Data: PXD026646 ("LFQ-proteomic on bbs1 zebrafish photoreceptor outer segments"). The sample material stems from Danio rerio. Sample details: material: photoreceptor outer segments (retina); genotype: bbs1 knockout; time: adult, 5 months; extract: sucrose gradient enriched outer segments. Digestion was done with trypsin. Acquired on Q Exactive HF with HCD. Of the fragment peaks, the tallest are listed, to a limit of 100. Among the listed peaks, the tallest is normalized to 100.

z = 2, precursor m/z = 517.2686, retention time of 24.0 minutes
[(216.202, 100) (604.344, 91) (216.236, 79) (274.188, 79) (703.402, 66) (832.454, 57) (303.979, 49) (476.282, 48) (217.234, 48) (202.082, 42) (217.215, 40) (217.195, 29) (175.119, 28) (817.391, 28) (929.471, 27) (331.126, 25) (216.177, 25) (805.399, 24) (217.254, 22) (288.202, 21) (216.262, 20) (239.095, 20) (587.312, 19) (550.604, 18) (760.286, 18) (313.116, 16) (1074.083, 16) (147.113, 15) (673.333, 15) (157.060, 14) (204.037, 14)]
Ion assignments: [(175.119, "y1 +R"), (288.202, "y2 +L"), (476.282, "y4 +ST"), (604.344, "y5 +Q"), (703.402, "y6 +V"), (832.454, "y7 +E"), (202.082, "b2 +NS"), (331.126, "b3 +E"), (587.312, "y5-NH3"), (313.116, "b3-H2O")]
Top candidate: NSEVQSTLR
Probability correct: 99%
Could also be: none
PTMs: none | Share of listed intensity explained: 37% | Bonds covered: 6 of 8 | Observed mass: 1032.523 Da | Residues whose order the peaks leave open: N1-S2, S6-T7